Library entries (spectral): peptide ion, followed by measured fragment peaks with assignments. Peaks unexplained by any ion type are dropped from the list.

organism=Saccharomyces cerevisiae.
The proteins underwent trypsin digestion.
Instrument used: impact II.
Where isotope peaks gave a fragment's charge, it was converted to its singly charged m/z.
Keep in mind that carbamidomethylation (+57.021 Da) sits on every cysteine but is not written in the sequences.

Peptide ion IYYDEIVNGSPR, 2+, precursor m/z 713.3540
243.135 : 66 (int EI)
249.161 : 999 (a2)
255.143 : 112 (y2-NH3)
272.172 : 116 (y2)
277.156 : 573 (b2)
358.158 : 109 (int DEI)
408.142 : 289 (int YDE)
416.223 : 273 (y4)
513.239 : 62 (y5-NH3)
530.266 : 233 (y5)
555.247 : 58 (b4)
629.335 : 978 (y6)
684.289 : 99 (b5)
742.413 : 476 (y7)
797.361 : 59 (b6)
871.455 : 236 (y8)
986.490 : 588 (y9)
1149.553 : 881 (y10)
Reliability: secure